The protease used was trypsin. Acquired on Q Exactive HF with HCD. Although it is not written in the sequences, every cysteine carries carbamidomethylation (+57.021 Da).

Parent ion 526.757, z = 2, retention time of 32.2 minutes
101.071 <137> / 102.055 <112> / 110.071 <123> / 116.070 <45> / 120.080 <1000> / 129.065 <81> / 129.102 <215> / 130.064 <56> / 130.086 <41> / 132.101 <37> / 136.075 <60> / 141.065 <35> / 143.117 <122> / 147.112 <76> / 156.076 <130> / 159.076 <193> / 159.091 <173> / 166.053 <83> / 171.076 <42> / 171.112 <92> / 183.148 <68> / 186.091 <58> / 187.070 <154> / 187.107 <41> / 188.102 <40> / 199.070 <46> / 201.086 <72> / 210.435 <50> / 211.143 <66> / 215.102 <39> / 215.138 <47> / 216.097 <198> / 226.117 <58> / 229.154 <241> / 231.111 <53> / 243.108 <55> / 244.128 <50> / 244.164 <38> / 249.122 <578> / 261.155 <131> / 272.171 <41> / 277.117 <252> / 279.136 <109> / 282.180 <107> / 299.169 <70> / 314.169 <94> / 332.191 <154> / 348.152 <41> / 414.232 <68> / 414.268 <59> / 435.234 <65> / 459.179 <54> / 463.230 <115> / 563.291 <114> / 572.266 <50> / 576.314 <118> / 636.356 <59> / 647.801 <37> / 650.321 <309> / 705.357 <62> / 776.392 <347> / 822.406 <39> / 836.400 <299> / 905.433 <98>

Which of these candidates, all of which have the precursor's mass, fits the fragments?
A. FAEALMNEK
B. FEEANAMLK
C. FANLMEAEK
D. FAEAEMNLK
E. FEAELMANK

E; FEAELMANK.

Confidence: 99%
Fragment annotation:
y1	147.112
y2	261.155
y3	332.191
y4	463.230
y5	576.314
y6	705.357
y7	776.392
y8	905.433
b2	277.117
b3	348.152
y1-H2O	129.102
y1-NH3	130.086
y2-NH3	244.128
b5-H2O	572.266
a2	249.122
internal EA	201.086
internal AEL	314.169
imm E	102.055
imm F	120.080